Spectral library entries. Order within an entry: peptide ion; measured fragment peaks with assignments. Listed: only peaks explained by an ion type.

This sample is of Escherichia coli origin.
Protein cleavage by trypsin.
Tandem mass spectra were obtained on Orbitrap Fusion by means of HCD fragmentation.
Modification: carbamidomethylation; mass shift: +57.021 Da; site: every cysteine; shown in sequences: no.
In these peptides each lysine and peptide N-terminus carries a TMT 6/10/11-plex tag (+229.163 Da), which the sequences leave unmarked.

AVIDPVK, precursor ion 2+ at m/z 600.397
    273.218  7 <a1>
    301.213  25 <b1>
    372.286  8 <a2>
    376.281  32 <y1>
    400.281  30 <b2>
    475.349  3 <y2>
    485.370  3 <a3>
    513.365  14 <b3>
    554.392  2 <y3-H2O>
    572.402  100 <y3>
    591.391  2 <p-H2O(2+)>
    628.392  72 <b4>
    687.429  10 <y4>
    800.513  11 <y5>
    824.512  4 <b6>
    899.580  6 <y6>
Confidence: confident, 99%